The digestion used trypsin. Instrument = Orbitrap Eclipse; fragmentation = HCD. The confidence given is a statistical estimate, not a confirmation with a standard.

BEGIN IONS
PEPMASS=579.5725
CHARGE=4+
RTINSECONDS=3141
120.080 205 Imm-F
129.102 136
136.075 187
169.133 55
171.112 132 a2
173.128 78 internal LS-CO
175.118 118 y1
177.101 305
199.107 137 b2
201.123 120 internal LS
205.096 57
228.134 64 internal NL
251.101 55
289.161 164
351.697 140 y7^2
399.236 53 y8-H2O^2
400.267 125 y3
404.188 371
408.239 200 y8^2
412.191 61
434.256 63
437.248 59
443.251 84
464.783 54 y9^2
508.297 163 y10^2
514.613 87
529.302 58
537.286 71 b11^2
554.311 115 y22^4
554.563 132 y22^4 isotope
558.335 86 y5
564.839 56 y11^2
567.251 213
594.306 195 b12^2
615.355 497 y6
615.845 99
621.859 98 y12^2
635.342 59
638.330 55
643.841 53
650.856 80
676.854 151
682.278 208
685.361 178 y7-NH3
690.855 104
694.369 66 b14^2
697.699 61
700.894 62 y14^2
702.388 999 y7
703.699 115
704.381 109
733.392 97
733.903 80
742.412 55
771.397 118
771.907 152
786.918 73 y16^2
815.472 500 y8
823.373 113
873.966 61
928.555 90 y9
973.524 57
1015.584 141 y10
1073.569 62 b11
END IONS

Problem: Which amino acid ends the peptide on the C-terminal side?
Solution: R (arginine).

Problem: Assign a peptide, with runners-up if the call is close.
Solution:
1) TPVGKFLGDSANLSILSGGTPKR [99%]
Likely interfering peptide: GFPTIKIFQKGESPVDYDGGR (4+, m/z 578.55): b2 205.096, y3 289.161, y4 404.188, y5 567.251, y6 682.278